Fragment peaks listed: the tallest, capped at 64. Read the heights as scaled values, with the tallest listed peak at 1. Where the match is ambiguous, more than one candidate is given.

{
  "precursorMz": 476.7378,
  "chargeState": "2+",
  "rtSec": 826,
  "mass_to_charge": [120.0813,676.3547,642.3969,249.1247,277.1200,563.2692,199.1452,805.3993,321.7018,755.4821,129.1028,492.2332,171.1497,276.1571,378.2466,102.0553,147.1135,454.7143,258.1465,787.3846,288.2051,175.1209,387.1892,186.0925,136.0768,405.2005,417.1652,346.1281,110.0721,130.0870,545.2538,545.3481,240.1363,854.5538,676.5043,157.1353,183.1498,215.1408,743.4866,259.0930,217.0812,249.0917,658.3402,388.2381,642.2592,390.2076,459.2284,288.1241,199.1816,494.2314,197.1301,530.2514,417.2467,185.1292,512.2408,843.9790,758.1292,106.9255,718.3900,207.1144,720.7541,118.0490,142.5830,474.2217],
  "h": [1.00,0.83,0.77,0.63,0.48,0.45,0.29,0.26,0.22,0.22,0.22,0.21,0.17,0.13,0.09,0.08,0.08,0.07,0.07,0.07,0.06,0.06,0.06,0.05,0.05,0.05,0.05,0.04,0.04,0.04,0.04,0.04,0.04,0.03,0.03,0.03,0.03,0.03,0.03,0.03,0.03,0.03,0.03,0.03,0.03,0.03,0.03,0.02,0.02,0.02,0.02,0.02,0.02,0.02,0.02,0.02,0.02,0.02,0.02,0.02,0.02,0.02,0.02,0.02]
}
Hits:
1) FEIASEEK: almost certain, 99%
PTMs: none
Calculated mass: 951.4549 Da
Precursor error: +6.4 ppm
Bonds covered: 7 of 7
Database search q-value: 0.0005
Measured neutral mass: 951.461 Da
Specificity: one end was not made by the enzyme
Peak identities: Imm-E at 102.0553, Imm-F at 120.0813, y_1-H2O at 129.1028, y_1-NH3 at 130.0870, y_1 at 147.1135, int(IA-CO) at 157.1353, int(IA) at 185.1292, int(SE) at 217.0812, a_2 at 249.1247, y_2-H2O at 258.1465, int(EE) at 259.0930, y_2 at 276.1571, b_2 at 277.1200, int(SEE) at 346.1281, y_3-H2O at 387.1892, b_3 at 390.2076, y_3 at 405.2005, int(ASEE) at 417.1652, y_4-H2O at 474.2217, y_4 at 492.2332, y_5 at 563.2692, y_6-H2O at 658.3402, y_6 at 676.3547, y_7-H2O at 787.3846, y_7 at 805.3993

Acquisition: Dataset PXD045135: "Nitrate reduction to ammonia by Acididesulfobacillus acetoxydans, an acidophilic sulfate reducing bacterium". Source species: Acididesulfobacillus acetoxydans. The peptides result from digestion with trypsin. Acquisition: HCD on Orbitrap Exploris 480.